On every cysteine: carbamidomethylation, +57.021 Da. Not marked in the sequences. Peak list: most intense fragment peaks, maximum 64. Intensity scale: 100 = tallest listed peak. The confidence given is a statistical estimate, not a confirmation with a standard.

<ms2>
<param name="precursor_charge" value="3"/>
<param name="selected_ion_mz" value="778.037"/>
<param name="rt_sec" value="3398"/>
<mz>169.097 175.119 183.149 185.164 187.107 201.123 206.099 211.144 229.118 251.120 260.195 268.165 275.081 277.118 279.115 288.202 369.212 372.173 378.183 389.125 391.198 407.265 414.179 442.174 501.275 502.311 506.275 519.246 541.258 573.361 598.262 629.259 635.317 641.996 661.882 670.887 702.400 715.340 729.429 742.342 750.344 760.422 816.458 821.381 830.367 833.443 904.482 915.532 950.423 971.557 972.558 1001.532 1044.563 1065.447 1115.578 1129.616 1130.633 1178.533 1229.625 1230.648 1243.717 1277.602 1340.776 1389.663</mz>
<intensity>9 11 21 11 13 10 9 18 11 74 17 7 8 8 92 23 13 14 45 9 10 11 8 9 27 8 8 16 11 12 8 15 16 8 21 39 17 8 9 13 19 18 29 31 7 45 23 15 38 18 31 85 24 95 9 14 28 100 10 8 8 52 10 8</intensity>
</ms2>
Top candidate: GVEGSWVDICNNPAMEAEILK - 99%
Monoisotopic mass: 2331.0875 Da
Share of listed intensity explained: 19%
Bond coverage: 11 of 20
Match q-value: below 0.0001
Measured neutral mass: 2331.089 Da
Order not fixed by the main ion series: G1-V7, A17-I19, L20-K21
Fragment annotation: y2 at 260.195; y9^2 at 501.275; y5 at 573.361; b6-H2O at 598.262; y6 at 702.400; b7 at 715.340; b8 at 830.367; y7 at 833.443; y8 at 904.482; y9 at 1001.532; y10 at 1115.578; y11 at 1229.625; y12 at 1389.663
Probably co-isolated: MFVLDEADEMLSR/2 at m/z 778.36, with y1 at 175.119; b2 at 279.115; b3 at 378.183; y4 at 506.275; y5 at 635.317; y6 at 750.344; y7 at 821.381; y8 at 950.423; y9 at 1065.447; y10 at 1178.533; y11 at 1277.602

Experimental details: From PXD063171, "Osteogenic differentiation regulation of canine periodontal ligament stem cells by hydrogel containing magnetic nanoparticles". The biological source of the sample is Canis lupus lupus. Proteins extracted in urea/TEAB with protease inhibitor (EasyPep kit), reduced with TCEP, alkylated with iodoacetamide, digested 3 h, cleaned up, dried and resuspended in 0.1% formic acid; analysed on a Q Exactive. Digestion enzyme: trypsin. The instrument in this experiment was Q Exactive.